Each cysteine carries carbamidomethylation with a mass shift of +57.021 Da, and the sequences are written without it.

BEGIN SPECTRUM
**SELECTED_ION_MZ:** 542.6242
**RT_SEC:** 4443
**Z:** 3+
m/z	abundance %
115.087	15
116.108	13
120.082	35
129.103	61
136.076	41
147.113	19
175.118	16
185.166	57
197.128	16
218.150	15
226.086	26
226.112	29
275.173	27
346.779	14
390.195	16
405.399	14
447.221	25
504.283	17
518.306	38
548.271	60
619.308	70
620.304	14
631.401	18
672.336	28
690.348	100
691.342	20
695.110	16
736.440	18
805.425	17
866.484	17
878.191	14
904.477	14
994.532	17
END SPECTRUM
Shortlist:
* VIQYFATIAATGDGAK [very high]
Chemical formula: C74H116N18O23
Intensity explained: 64%
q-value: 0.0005
Protein's organism: Pogona vitticeps
Order taken from the database: V1-Y4, F5-A6, T7-I8, G12-D13
Marked peaks: 120.082: F immonium; 129.103: y1-H2O; 136.076: Y immonium; 147.113: y1; 185.166: a2; 218.150: y2; 275.173: y3; 447.221: y5; 504.283: b4; 548.271: y6; 619.308: y7; 672.336: y8-H2O; 690.348: y8; 805.425: b7-H2O; 904.477: y10

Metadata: The study's record names Anolis carolinensis and Pogona vitticeps. Recorded for this sample: material: back skin. Proteolytic enzyme: trypsin. Spectra from Orbitrap Exploris 480, fragmentation method HCD.